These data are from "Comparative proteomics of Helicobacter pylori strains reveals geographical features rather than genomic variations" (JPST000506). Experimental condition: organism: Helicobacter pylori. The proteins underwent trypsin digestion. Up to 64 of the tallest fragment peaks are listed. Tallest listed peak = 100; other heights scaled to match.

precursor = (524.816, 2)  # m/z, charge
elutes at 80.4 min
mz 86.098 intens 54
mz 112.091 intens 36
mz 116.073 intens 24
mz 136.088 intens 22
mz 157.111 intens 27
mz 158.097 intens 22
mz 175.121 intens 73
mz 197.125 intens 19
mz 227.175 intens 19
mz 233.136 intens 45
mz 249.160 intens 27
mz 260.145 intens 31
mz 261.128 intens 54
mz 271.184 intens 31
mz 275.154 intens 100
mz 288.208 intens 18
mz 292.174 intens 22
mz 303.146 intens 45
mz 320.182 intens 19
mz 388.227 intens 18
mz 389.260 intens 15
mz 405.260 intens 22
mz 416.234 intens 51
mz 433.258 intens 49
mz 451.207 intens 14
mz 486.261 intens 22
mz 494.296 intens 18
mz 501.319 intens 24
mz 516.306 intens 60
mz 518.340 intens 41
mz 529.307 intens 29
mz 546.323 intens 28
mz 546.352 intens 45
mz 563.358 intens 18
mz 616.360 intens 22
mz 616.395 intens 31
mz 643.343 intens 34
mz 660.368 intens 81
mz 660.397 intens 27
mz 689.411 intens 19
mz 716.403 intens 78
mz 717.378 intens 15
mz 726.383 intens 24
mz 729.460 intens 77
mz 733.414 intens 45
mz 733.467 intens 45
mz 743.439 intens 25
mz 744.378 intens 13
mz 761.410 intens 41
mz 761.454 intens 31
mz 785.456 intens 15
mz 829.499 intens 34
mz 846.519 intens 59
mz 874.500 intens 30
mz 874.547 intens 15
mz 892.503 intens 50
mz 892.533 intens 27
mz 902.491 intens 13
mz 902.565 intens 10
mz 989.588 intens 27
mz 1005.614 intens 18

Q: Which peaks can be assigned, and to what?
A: {"86.098": "imm L/I", "112.091": "imm R-NH3", "157.111": "y1-H2O", "158.097": "y1-NH3", "175.121": "y1", "227.175": "internal LI", "271.184": "y2-NH3", "288.208": "y2", "292.174": "a2", "303.146": "b2-NH3", "320.182": "b2", "389.260": "y3", "405.260": "a3", "416.234": "b3-NH3", "433.258": "b3", "486.261": "y4-NH3", "516.306": "parent-NH3(2+)", "529.307": "b4-NH3", "546.352": "b4", "616.395": "y5", "643.343": "b5-NH3", "660.397": "b5", "729.460": "y6", "743.439": "b6-H2O", "744.378": "b6-NH3", "761.410": "b6", "874.500": "b7", "892.533": "y7"}

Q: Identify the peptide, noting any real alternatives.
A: RYLINTLR
Certainty: 99%
Other contenders: none found

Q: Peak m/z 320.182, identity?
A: At m/z 320.182: b2, corresponding to the first 2 residues (RY), charge 1+.

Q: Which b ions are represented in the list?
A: b2, b3, b4, b5, b6 and b7.

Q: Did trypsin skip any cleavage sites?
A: Missed cleavages: 1; C-terminal to R1.

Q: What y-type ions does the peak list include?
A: y1, y2, y3, y5, y6 and y7.